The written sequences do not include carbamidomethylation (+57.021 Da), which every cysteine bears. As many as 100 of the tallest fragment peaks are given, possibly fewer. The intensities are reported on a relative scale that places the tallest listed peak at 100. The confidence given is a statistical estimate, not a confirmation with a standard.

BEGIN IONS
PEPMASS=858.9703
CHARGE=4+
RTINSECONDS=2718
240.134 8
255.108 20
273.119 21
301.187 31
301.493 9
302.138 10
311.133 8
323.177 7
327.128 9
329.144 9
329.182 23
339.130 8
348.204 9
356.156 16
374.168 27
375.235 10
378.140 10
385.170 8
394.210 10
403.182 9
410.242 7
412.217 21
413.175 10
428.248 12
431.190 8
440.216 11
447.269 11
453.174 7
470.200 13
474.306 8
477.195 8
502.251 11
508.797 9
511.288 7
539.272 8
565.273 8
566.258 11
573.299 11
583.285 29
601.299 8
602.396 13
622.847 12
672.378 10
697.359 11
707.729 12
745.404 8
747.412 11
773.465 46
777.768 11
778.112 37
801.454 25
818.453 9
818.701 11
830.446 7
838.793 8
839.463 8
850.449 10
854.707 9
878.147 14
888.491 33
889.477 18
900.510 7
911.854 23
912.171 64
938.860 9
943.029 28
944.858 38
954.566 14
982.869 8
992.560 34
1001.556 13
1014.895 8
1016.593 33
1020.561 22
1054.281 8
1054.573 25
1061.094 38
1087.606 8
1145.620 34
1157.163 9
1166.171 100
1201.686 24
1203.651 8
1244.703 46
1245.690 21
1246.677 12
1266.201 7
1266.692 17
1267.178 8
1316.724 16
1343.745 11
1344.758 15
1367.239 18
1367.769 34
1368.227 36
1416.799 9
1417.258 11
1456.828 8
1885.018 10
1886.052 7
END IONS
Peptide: GSQTGGIVTTEAPIHVSNVQLVVEKDGNKVVTR [confident]
Calculated mass: 3431.8372 Da | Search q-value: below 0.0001 | Observed mass: 3431.852 Da | Order not shown by the fragments: G1-Q3, G6-I7, P13-I14, S17-Q20, G27-N28, V31-R33
Fragment ions:
| m/z | ion |
|---|---|
| 255.108 | b3-H2O |
| 273.119 | b3 |
| 329.182 | TGGI internal |
| 348.204 | PIH internal |
| 356.156 | b4-H2O |
| 374.168 | b4 |
| 375.235 | y3 |
| 403.182 | TTEA internal |
| 413.175 | b5-H2O |
| 431.190 | b5 |
| 447.269 | PIHV internal |
| 470.200 | b6-H2O |
| 474.306 | y4 |
| 508.797 | y9++ |
| 573.299 | a7 |
| 583.285 | b7-H2O |
| 601.299 | b7 |
| 602.396 | y5 |
| 622.847 | y11++ |
| 672.378 | y12++ |
| 707.729 | y19+++ |
| 773.465 | y7 |
| 777.768 | y21+++ |
| 801.454 | y22+++ |
| 854.707 | precursor-NH3++++ |
| 878.147 | y24+++ |
| 888.491 | y8 |
| 943.029 | y17++ |
| 944.858 | y26+++ |
| 992.560 | y18++ |
| 1001.556 | y28+++ |
| 1016.593 | y9 |
| 1020.561 | y29+++ |
| 1061.094 | y19++ |
| 1145.620 | y10 |
| 1157.163 | y21-H2O++ |
| 1166.171 | y21++ |
| 1201.686 | y22++ |
| 1244.703 | y11 |
| 1266.201 | y23++ |
| 1266.692 | y23++ isotope |
| 1316.724 | y24++ |
| 1343.745 | y12 |
| 1344.758 | y12 isotope |
| 1367.239 | y25++ |
| 1416.799 | y26++ |
| 1456.828 | y13 |
| 1885.018 | y17 |

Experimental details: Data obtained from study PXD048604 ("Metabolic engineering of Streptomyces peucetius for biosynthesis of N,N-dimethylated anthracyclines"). Sample origin: Streptomyces peucetius subsp. caesius. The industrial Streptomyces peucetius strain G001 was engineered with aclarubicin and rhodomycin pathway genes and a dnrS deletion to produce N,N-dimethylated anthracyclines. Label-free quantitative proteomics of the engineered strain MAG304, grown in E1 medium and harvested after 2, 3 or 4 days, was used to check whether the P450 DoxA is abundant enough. Digestion of the proteins employed trypsin. Mass spectrometer: Q Exactive HF. Fragmentation method: HCD.